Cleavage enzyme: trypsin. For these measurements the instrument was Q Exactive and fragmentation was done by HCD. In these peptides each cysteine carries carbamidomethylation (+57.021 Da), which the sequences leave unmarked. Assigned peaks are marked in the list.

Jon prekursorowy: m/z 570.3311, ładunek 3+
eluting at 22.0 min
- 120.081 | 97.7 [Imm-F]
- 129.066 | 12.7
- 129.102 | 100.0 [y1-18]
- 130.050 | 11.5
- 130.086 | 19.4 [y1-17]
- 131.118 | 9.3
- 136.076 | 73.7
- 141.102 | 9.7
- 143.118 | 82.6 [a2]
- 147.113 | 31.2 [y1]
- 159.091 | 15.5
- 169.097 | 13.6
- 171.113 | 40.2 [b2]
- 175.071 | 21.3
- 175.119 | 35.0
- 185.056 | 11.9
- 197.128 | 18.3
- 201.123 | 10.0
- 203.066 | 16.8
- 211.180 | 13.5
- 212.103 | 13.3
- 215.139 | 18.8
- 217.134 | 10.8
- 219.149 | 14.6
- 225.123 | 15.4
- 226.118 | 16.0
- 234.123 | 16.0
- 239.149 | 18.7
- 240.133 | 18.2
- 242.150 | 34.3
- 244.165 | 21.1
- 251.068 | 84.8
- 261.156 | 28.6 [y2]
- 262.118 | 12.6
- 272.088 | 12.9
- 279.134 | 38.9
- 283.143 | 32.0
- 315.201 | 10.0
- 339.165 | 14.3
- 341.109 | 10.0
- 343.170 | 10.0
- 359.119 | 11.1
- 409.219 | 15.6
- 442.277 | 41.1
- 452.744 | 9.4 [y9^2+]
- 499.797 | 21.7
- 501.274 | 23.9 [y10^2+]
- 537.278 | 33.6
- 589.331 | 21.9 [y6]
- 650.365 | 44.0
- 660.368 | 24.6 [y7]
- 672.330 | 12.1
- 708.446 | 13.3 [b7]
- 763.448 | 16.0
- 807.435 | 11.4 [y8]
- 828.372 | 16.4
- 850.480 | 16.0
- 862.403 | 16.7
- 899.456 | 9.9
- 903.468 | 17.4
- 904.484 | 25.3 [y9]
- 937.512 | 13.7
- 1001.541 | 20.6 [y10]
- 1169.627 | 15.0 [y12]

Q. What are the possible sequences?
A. AVIQKPAPPFAGTAVNK
Estimated probability: 0.99